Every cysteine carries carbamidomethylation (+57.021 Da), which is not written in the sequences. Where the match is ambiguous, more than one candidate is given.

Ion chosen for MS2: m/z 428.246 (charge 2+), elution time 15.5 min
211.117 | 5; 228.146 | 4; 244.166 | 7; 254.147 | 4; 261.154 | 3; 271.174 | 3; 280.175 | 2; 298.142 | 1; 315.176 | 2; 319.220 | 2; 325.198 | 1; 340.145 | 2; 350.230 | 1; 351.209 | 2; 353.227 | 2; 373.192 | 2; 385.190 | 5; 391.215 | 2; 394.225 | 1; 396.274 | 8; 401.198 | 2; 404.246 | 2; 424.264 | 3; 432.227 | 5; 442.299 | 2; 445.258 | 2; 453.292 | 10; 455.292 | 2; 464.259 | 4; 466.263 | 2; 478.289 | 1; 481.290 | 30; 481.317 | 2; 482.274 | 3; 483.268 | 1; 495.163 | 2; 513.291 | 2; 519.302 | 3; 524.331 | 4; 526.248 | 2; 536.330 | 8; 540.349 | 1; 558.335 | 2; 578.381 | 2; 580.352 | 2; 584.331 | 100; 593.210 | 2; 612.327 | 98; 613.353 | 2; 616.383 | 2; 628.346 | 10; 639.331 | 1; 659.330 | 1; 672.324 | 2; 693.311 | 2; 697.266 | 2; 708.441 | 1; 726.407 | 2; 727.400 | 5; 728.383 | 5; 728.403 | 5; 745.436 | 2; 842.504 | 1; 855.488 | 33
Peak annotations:
* 211.12 = b2-NH3
* 228.15 = b2
* 244.17 = y2
* 325.20 = b3
* 353.23 = internal RPV
* 385.19 = internal PVGM
* 396.27 = a4
* 424.26 = b4
* 432.23 = y4
* 453.29 = a5
* 464.26 = b5-NH3
* 481.29 = b5
* 584.33 = a6
* 612.33 = b6
* 628.35 = y6
* 855.49 = precursor
Putative peptide: ARPVGMPK, 99%
Formula: C37H66N12O9S; Explained intensity: 75%; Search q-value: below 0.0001; Species: Caulobacter vibrioides; Precursor neutral mass: 854.477 Da; Residues whose order the peaks leave open: A1-R2, P7-K8

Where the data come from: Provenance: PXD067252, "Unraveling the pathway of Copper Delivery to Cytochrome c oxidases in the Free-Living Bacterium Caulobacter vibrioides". Sample from Caulobacter vibrioides NA1000. Conditions of this sample: strain: NA1000; material: whole cells. Peptides were generated by digestion with trypsin. These spectra were measured on timsTOF Pro.